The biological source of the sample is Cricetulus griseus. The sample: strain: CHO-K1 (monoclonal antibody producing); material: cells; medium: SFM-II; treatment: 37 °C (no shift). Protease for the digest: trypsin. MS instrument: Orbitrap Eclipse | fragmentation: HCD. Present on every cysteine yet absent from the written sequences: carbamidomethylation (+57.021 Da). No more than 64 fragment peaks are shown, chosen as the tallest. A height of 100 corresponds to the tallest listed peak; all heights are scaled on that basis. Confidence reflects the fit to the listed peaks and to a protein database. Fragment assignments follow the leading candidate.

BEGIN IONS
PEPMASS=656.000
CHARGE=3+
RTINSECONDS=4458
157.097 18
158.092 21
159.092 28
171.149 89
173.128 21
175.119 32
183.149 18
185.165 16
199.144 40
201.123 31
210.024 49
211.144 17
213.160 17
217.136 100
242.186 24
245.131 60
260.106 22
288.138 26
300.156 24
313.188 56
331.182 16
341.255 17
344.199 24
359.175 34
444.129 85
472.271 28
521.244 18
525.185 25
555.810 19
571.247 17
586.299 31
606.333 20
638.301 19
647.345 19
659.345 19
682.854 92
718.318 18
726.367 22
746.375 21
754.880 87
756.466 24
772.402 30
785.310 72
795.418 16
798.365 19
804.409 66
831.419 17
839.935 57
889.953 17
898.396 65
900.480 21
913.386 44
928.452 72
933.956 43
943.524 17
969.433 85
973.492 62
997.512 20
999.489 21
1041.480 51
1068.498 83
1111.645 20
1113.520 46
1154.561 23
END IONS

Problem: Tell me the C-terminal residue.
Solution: Arginine [R].

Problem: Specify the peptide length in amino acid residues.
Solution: Peptide length = 18 residues.

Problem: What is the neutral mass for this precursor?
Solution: The expression (m/z − 1.00728) × 3 evaluates to 1964.978 Da.

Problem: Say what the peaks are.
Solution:
* 682.854 = y11^2
* 754.880 = y13^2
* 804.409 = y14^2
* 839.935 = y15^2
* 1041.480 = y8
* 913.386 = y7
* 933.956 = y17^2
* 359.175 = b4
* 175.119 = y1
* 288.138 = b3
* 1154.561 = y9
* 260.106 = int GMA
* 726.367 = y12^2
* 158.092 = y1-NH3
* 746.375 = y13-NH3^2
* 798.365 = y6
* 157.097 = b2
* 521.244 = y8^2
* 831.419 = y15-NH3^2
* 795.418 = y14-H2O^2
* 331.182 = a4

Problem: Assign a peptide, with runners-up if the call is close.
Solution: VGMAVGSPLLKDNVCYSR
Conf.: 99%

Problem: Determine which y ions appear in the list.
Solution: y1, y6, y7, y8, y9, y11, y12, y13, y14, y15 and y17.

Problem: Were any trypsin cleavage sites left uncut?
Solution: Yes, 1; the enzyme did not cut after K11.

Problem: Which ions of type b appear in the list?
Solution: b2, b3 and b4.